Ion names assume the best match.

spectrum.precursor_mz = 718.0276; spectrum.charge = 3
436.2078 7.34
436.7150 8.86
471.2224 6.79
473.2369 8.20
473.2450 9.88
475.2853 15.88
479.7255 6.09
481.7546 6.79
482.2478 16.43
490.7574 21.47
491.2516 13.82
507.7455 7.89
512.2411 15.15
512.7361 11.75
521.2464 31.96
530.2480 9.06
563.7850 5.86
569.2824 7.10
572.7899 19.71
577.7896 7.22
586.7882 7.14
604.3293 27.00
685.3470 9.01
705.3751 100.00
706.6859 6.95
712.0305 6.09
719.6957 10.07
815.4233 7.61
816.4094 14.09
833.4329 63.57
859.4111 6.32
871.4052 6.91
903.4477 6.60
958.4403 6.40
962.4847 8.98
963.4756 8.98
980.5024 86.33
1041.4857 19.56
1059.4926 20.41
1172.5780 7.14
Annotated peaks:
475.2853: y_4
604.3293: y_5 +E
705.3751: y_6 +T
833.4329: y_7 +Q
980.5024: y_8 +F
490.7574: y_8(2+)
685.3470: b_6
871.4052: b_8 +AD
436.2078: b_8(2+)
958.4403: b_9 +S
479.7255: b_9(2+)
1059.4926: b_10 +T
530.2480: b_10(2+)
1172.5780: b_11 +I
586.7882: b_11(2+)
815.4233: y_7-18
816.4094: y_7-17
962.4847: y_8-18
963.4756: y_8-17
481.7546: y_8-18(2+)
482.2478: y_8-17(2+)
903.4477: y_16-18(2+)
1041.4857: b_10-18
521.2464: b_10-18(2+)
577.7896: b_11-18(2+)
712.0305: p-18(3+)
Assignment: AEKLNEADSTIFQTESQLK (confidence 99%)
Modifications: none
Chemical formula: C92H150N24O35
Calculated monoisotopic mass: 2151.0695 Da
Error: -4.0 ppm
Bond coverage: 9 of 18
From protein: Chaperone protein DnaK (dnaK, A0AAC9CWC2)
Neutral mass: 2151.061 Da
Order not shown by the fragments: A1-E6, A7-D8, S16-K19

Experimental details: Source species: Flavobacterium sp. F52. Recorded for this sample: strain: DSM2064 (UW101); material: whole cells; medium: minimal A medium with xyloglucan. The peptides come from proteins digested with trypsin. These spectra were measured on Orbitrap Fusion.